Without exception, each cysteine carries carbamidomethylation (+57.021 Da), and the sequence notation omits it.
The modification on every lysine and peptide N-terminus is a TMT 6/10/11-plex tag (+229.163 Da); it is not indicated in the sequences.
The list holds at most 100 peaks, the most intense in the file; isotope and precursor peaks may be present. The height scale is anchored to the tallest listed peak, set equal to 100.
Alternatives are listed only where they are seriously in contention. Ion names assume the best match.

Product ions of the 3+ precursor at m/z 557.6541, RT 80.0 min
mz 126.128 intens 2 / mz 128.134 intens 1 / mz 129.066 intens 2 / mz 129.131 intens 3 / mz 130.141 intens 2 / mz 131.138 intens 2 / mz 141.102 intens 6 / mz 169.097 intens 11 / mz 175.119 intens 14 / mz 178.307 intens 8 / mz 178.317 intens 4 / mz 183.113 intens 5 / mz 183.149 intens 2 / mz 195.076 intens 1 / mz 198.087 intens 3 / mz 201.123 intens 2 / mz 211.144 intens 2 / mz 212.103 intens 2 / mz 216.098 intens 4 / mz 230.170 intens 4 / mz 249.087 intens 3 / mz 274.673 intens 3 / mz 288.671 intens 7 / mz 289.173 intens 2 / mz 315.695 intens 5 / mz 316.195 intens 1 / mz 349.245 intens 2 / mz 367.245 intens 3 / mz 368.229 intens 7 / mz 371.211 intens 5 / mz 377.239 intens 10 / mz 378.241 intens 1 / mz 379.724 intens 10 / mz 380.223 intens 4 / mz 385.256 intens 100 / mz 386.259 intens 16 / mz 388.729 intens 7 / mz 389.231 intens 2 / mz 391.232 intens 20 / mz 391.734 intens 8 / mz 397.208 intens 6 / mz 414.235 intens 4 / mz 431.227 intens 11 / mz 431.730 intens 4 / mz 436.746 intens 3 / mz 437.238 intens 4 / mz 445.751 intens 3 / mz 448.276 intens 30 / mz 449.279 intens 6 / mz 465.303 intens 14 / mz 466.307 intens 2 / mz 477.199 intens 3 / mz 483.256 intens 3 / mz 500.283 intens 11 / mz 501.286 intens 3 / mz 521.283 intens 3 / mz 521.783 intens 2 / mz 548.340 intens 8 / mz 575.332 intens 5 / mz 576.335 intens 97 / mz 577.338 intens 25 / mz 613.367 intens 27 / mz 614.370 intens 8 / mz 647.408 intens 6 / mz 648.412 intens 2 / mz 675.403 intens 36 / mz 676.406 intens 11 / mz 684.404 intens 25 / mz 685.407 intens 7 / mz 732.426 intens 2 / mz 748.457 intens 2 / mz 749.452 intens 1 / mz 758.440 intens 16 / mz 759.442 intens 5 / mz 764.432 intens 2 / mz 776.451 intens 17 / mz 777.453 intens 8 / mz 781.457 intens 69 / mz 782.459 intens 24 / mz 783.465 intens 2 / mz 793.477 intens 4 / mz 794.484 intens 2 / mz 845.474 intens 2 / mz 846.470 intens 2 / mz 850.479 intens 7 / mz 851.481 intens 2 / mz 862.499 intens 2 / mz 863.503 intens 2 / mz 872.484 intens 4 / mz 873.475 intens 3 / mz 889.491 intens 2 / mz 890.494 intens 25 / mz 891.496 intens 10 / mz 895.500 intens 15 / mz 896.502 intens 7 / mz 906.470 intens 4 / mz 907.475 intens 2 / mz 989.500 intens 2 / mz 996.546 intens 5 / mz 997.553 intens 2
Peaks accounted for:
175.119,y1
385.256,y3
500.283,y4
613.367,y5
684.404,y6
781.457,y7
391.232,y7^2+
895.500,y8
996.546,y9
377.239,b1
448.276,b2
576.335,b3
675.403,b4
776.451,b5
890.494,b6
367.245,y3-H2O
368.229,y3-NH3
483.256,y4-NH3
764.432,y7-NH3
758.440,b5-H2O
872.484,b6-H2O
873.475,b6-NH3
349.245,a1
548.340,a3
647.408,a4
748.457,a5
862.499,a6
141.102,PA-CO internal
169.097,PA internal
183.113,VT-H2O internal
183.149,PL-CO internal
198.087,TN-H2O internal
201.123,VT internal
211.144,PL internal
212.103,NP internal
216.098,TN internal
397.208,PAID internal
230.170,cleaved tag
126.128,tag reporter
128.134,tag reporter
129.131,tag reporter
130.141,tag reporter
131.138,tag reporter
378.241,b1 M+1
386.259,y3 M+1
391.734,y7^2+ M+1
449.279,b2 M+1
501.286,y4 M+1
577.338,b3 M+1
614.370,y5 M+1
648.412,a4 M+1
676.406,b4 M+1
685.407,y6 M+1
759.442,b5-H2O M+1
777.453,b5 M+1
782.459,y7 M+1
783.465,y7 M+2
863.503,a6 M+1
891.496,b6 M+1
896.502,y8 M+1
997.553,y9 M+1
Call: FAQVTNPAIDPLR, confident, 99%
Monoisotopic mass: 1669.9354 Da
Error: +3.0 ppm
Intensity explained: 83%
Precursor neutral mass: 1669.940 Da
Stretches of unproven order: P11-L12

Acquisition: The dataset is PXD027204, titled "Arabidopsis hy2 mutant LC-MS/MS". The origin of the sample is Arabidopsis thaliana. The study asks how the phytochromobilin synthase gene HY2 takes part in the salt stress response of Arabidopsis. Seedlings of wild type (Col-4) and the hy2 mutant were treated with 200 mM NaCl or water (mock) for 5 h. Proteins were compared by TMT6-labelled quantitative proteomics with peptide pre-fractionation. Sample conditions: strain: Col-4; material: seedlings; genotype: wild type; medium: half-strength Murashige and Skoog, 1% sucrose, agar; fraction: 5. Digestion: trypsin. The instrument was Orbitrap Fusion Lumos, and the fragmentation method was HCD.